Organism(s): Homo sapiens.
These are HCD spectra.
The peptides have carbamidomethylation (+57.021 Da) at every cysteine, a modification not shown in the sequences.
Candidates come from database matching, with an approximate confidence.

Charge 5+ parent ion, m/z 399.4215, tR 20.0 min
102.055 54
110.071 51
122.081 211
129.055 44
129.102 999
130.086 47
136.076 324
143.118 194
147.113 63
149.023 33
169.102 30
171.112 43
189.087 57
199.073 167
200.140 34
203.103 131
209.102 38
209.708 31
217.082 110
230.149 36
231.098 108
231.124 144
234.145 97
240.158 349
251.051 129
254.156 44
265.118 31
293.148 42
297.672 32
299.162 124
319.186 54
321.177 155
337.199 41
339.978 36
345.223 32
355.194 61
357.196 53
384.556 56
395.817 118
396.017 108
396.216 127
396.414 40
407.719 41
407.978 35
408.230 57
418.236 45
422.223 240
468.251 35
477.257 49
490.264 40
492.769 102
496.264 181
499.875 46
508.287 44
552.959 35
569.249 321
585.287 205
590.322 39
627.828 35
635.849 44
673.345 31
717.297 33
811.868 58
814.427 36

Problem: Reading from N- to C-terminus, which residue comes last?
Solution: Lysine, symbol K.

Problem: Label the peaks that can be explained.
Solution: 102.055 [E immonium], 110.071 [H immonium], 129.102 [y1-H2O], 130.086 [y1-NH3], 136.076 [Y immonium], 147.113 [y1], 169.102 [b3++], 200.140 [b2], 203.103 [y4-NH3++], 234.145 [y2], 254.156 [b5++], 293.148 [y5++], 297.672 [b6++], 319.186 [b3-H2O], 321.177 [y3], 337.199 [b3], 357.196 [y6++], 395.817 [precursor-H2O^5], 396.017 [precursor-NH3^5], 396.216 [precursor-NH3^5 iso1], 396.414 [precursor-NH3^5 iso2], 407.719 [y7++], 408.230 [b4], 422.223 [y4], 492.769 [y9++], 496.264 [y14+++], 552.959 [y16+++], 585.287 [y5], 590.322 [b12++], 635.849 [y12++], 814.427 [y7]

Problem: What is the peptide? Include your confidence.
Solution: AKHAVSEGTKAVTKYTSSK (confidence 0.99)

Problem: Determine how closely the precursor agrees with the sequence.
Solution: The calculated m/z comes out at 399.4201, for an error of +3.6 ppm.